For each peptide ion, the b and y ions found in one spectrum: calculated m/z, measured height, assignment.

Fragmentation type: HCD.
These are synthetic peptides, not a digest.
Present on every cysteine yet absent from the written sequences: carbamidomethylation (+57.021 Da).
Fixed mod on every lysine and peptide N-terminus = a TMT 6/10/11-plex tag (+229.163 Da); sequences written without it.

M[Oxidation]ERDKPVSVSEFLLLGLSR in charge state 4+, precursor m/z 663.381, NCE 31
  mass:175.119, height:6, id:y_1
  mass:262.151, height:5, id:y_2
  mass:273.174, height:5, id:y_5^2
  mass:329.716, height:3, id:y_6^2
  mass:375.235, height:9, id:y_3
  mass:378.883, height:1, id:b_5^3
  mass:386.258, height:2, id:y_7^2
  mass:389.192, height:3, id:b_4^2
  mass:432.257, height:100, id:y_4
  mass:459.792, height:1, id:y_8^2
  mass:473.267, height:3, id:b_8^3
  mass:535.301, height:8, id:b_10^3
  mass:545.341, height:94, id:y_5
  mass:578.315, height:49, id:b_11^3
  mass:627.338, height:79, id:b_12^3
  mass:658.425, height:77, id:y_6
  mass:665.032, height:100, id:b_13^3
  mass:702.727, height:59, id:b_14^3
  mass:709.397, height:2, id:b_8^2
  mass:710.414, height:1, id:y_13^2
  mass:715.758, height:1, id:y_17^3
  mass:740.422, height:16, id:b_15^3
  mass:758.940, height:6, id:y_14^2
  mass:759.429, height:10, id:b_16^3
  mass:771.509, height:29, id:y_7
  mass:777.376, height:2, id:b_4
  mass:802.448, height:5, id:b_10^2
  mass:826.134, height:2, id:b_18^3
  mass:866.969, height:33, id:b_11^2
  mass:918.577, height:14, id:y_8
  mass:937.569, height:2, id:y_15^2
  mass:940.503, height:42, id:b_12^2
  mass:997.045, height:38, id:b_13^2
  mass:1047.620, height:4, id:y_9
  mass:1053.587, height:16, id:b_14^2
  mass:1134.652, height:6, id:y_10

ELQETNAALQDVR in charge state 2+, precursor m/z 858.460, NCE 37
  mass:175.119, height:27, id:y_1
  mass:274.187, height:100, id:y_2
  mass:359.213, height:34, id:b_1
  mass:389.214, height:3, id:y_3
  mass:472.297, height:14, id:b_2
  mass:517.273, height:2, id:y_4
  mass:600.355, height:15, id:b_3
  mass:630.357, height:2, id:y_5
  mass:701.394, height:6, id:y_6
  mass:729.398, height:11, id:b_4
  mass:772.431, height:3, id:y_7
  mass:830.446, height:5, id:b_5
  mass:886.474, height:3, id:y_8
  mass:944.489, height:8, id:b_6
  mass:987.522, height:7, id:y_9
  mass:1015.526, height:7, id:b_7
  mass:1086.563, height:7, id:b_8
  mass:1116.564, height:3, id:y_10
  mass:1199.647, height:2, id:b_9
  mass:1244.623, height:2, id:y_11
  mass:1357.707, height:2, id:y_12
  mass:1442.732, height:1, id:b_11
  mass:1541.801, height:2, id:b_12

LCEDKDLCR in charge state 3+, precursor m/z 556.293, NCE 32
  mass:175.119, height:18, id:y_1
  mass:335.150, height:2, id:y_2
  mass:343.254, height:7, id:b_1
  mass:448.234, height:44, id:y_3
  mass:460.763, height:41, id:y_5^2
  mass:503.285, height:4, id:b_2
  mass:518.276, height:8, id:y_6^2
  mass:552.810, height:7, id:b_5^2
  mass:582.798, height:3, id:y_7^2
  mass:610.323, height:100, id:b_6^2
  mass:632.328, height:4, id:b_3
  mass:662.813, height:12, id:y_8^2
  mass:666.865, height:22, id:b_7^2
  mass:746.881, height:25, id:b_8^2
  mass:747.354, height:35, id:b_4

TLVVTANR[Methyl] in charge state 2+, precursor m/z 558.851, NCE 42
  mass:189.135, height:91, id:y_1
  mass:331.218, height:68, id:b_1
  mass:374.215, height:10, id:y_3
  mass:444.302, height:68, id:b_2
  mass:475.262, height:17, id:y_4
  mass:543.370, height:100, id:b_3
  mass:574.331, height:21, id:y_5
  mass:642.439, height:49, id:b_4
  mass:673.399, height:21, id:y_6
  mass:743.486, height:23, id:b_5
  mass:786.483, height:21, id:y_7
  mass:814.524, height:5, id:b_6
  mass:928.567, height:5, id:b_7

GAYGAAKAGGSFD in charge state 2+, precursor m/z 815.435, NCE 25
  mass:287.192, height:9, id:b_1
  mass:358.229, height:23, id:b_2
  mass:521.292, height:19, id:b_3
  mass:539.326, height:35, id:b_7^2
  mass:553.225, height:5, id:y_6
  mass:574.845, height:41, id:b_8^2
  mass:578.314, height:8, id:b_4
  mass:603.356, height:22, id:b_9^2
  mass:631.867, height:24, id:b_10^2
  mass:649.351, height:13, id:b_5
  mass:675.383, height:51, id:b_11^2
  mass:720.388, height:10, id:b_6
  mass:748.917, height:100, id:b_12^2
  mass:910.483, height:10, id:y_7
  mass:981.520, height:9, id:y_8
  mass:1109.579, height:15, id:y_10
  mass:1272.642, height:9, id:y_11
  mass:1343.679, height:5, id:y_12

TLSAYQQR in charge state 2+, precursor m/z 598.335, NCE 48
  mass:175.119, height:100, id:y_1
  mass:303.178, height:12, id:y_2
  mass:331.218, height:52, id:b_1
  mass:431.236, height:8, id:y_3
  mass:444.302, height:33, id:b_2
  mass:531.334, height:94, id:b_3
  mass:594.299, height:10, id:y_4
  mass:602.371, height:89, id:b_4
  mass:665.337, height:8, id:y_5
  mass:752.369, height:15, id:y_6
  mass:765.434, height:18, id:b_5
  mass:865.453, height:14, id:y_7
  mass:893.493, height:4, id:b_6

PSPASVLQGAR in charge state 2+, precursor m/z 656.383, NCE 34
  mass:175.119, height:100, id:y_1
  mass:246.156, height:7, id:y_2
  mass:303.178, height:17, id:y_3
  mass:327.223, height:5, id:b_1
  mass:414.255, height:100, id:b_2
  mass:431.236, height:13, id:y_4
  mass:544.320, height:11, id:y_5
  mass:643.389, height:18, id:y_6
  mass:669.377, height:30, id:b_5
  mass:768.445, height:52, id:b_6
  mass:881.529, height:32, id:b_7
  mass:898.510, height:77, id:y_9
  mass:985.543, height:25, id:y_10
  mass:1009.588, height:13, id:b_8
  mass:1066.609, height:10, id:b_9
  mass:1137.646, height:22, id:b_10

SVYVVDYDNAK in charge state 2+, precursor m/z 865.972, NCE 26
  mass:317.202, height:40, id:b_1
  mass:376.276, height:47, id:y_1
  mass:416.271, height:60, id:b_2
  mass:447.313, height:20, id:y_2
  mass:561.356, height:100, id:y_3
  mass:579.334, height:60, id:b_3
  mass:676.383, height:20, id:y_4
  mass:678.402, height:67, id:b_4
  mass:777.471, height:47, id:b_5
  mass:839.446, height:100, id:y_5
  mass:892.498, height:93, id:b_6
  mass:954.473, height:47, id:y_6
  mass:1053.541, height:40, id:y_7
  mass:1055.561, height:7, id:b_7
  mass:1152.610, height:20, id:y_8
  mass:1170.588, height:40, id:b_8
  mass:1315.673, height:20, id:y_9
  mass:1355.668, height:7, id:b_10

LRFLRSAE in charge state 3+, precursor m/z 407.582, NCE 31
  mass:148.060, height:100, id:y_1
  mass:219.098, height:14, id:y_2
  mass:250.181, height:74, id:b_2^2
  mass:323.716, height:10, id:b_3^2
  mass:343.254, height:38, id:b_1
  mass:380.258, height:33, id:b_4^2
  mass:439.746, height:7, id:y_7^2
  mass:458.308, height:5, id:b_5^2
  mass:462.231, height:43, id:y_4
  mass:501.824, height:5, id:b_6^2
  mass:537.343, height:10, id:b_7^2
  mass:575.315, height:69, id:y_5
  mass:722.383, height:86, id:y_6
  mass:759.508, height:7, id:b_4

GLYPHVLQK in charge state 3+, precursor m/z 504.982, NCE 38
  mass:287.192, height:2, id:b_1
  mass:376.276, height:25, id:y_1
  mass:399.229, height:55, id:b_5^2
  mass:400.276, height:25, id:b_2
  mass:427.276, height:2, id:y_5^2
  mass:448.763, height:7, id:b_6^2
  mass:475.803, height:2, id:y_6^2
  mass:504.334, height:32, id:y_2
  mass:563.339, height:100, id:b_3
  mass:617.418, height:42, id:y_3
  mass:660.392, height:8, id:b_4
  mass:716.487, height:13, id:y_4
  mass:797.451, height:4, id:b_5
  mass:853.546, height:2, id:y_5

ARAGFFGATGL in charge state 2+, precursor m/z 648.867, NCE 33
  mass:132.102, height:13, id:y_1
  mass:189.123, height:37, id:y_2
  mass:290.171, height:33, id:y_3
  mass:301.207, height:2, id:b_1
  mass:361.208, height:2, id:y_4
  mass:366.721, height:4, id:b_5^2
  mass:440.256, height:8, id:b_6^2
  mass:457.308, height:5, id:b_2
  mass:468.766, height:19, id:b_7^2
  mass:504.285, height:50, id:b_8^2
  mass:554.809, height:100, id:b_9^2
  mass:565.298, height:3, id:y_6
  mass:583.319, height:74, id:b_10^2
  mass:585.367, height:3, id:b_4
  mass:732.435, height:6, id:b_5
  mass:879.504, height:8, id:b_6
  mass:936.525, height:12, id:b_7
  mass:996.526, height:4, id:y_10
  mass:1007.562, height:28, id:b_8
  mass:1108.610, height:6, id:b_9
  mass:1165.632, height:5, id:b_10

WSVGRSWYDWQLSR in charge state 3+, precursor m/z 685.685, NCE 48
  mass:175.119, height:100, id:y_1
  mass:262.151, height:21, id:y_2
  mass:375.235, height:19, id:y_3
  mass:408.240, height:12, id:b_5^2
  mass:416.250, height:39, id:b_1
  mass:451.756, height:5, id:b_6^2
  mass:503.294, height:64, id:y_4
  mass:544.796, height:6, id:b_7^2
  mass:602.350, height:21, id:b_3
  mass:626.327, height:3, id:b_8^2
  mass:659.371, height:14, id:b_4
  mass:683.841, height:56, id:b_9^2
  mass:689.373, height:70, id:y_5
  mass:804.400, height:12, id:y_6
  mass:967.463, height:8, id:y_7
  mass:1153.542, height:5, id:y_8
  mass:1240.575, height:5, id:y_9
  mass:1366.674, height:2, id:b_9

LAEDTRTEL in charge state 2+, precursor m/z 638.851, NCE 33
  mass:343.254, height:10, id:b_1
  mass:362.192, height:1, id:y_3
  mass:414.291, height:5, id:b_2
  mass:458.258, height:8, id:b_6^2
  mass:508.782, height:2, id:b_7^2
  mass:518.293, height:1, id:y_4
  mass:543.334, height:6, id:b_3
  mass:573.304, height:13, id:b_8^2
  mass:619.341, height:100, id:y_5
  mass:658.361, height:98, id:b_4
  mass:734.368, height:3, id:y_6
  mass:759.409, height:2, id:b_5
  mass:863.411, height:2, id:y_7
  mass:934.448, height:7, id:y_8